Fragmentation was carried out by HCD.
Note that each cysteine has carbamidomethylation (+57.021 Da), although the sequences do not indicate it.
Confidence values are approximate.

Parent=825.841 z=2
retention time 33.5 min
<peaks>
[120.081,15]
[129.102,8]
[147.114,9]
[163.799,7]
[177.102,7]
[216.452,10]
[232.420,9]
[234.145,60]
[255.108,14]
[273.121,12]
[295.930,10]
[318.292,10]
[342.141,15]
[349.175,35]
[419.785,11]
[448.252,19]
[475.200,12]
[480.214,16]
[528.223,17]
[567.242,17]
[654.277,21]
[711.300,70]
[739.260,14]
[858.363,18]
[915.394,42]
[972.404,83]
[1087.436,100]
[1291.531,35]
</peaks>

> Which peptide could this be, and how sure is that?
- AGSGSGFN(+0.98)GGFGSSMDSK (99%)

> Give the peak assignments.
ion	m/z
imm F	120.08
y1-H2O+	129.10
y1+	147.11
y2+	234.15
b4-H2O+	255.11
b4+	273.12
b5-H2O+	342.14
y3+	349.18
y4+	480.21
y5+	567.24
y6+	654.28
y7+	711.30
y8+	858.36
y9+	915.39
y10+	972.40
y11+	1087.44
y13+	1291.53

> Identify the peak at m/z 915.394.
Ion y9+ is the peak at m/z 915.394: the last 9 residues (GFGSSMDSK), charge 1+.

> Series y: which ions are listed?
y1, y2, y3, y4, y5, y6, y7, y8, y9, y10, y11 and y13.